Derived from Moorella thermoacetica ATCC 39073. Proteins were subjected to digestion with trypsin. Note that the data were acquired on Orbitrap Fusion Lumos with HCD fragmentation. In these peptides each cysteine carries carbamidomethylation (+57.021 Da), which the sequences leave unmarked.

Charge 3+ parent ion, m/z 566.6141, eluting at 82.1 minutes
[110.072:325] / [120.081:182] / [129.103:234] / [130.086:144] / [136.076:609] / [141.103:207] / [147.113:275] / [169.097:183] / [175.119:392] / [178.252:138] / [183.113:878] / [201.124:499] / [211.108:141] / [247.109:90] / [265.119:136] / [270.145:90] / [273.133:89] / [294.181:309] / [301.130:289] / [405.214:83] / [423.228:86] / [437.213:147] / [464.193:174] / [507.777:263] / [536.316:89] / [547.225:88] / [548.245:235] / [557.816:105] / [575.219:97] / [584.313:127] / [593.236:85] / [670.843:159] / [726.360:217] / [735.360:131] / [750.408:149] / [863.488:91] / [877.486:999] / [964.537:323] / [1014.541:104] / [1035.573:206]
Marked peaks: 877.486 (y7), 136.076 (Y immonium), 201.124 (a2), 110.072 (H immonium), 294.181 (y2), 301.130 (internal YH), 147.113 (y1), 507.777 (y8++), 129.103 (y1-H2O), 726.360 (y11-H2O++), 120.081 (F immonium), 464.193 (internal YYH), 670.843 (y10++), 130.086 (y1-NH3), 211.108 (b2-H2O), 735.360 (y11++), 584.313 (internal PMLLE), 1014.541 (y8), 273.133 (internal YH-CO), 536.316 (y4), 423.228 (y3), 593.236 (internal EYYH), 405.214 (y3-H2O)
Match: EVEYYHPMLLEFK 99%
Modifications: none
Chemical formula: C81H116N16O22S
Cleavages seen: 8 of 12
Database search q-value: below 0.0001
From protein: Uncharacterized protein (Moth_1802, Q2RHI7)
Location: 132-144
Observed mass: 1696.820 Da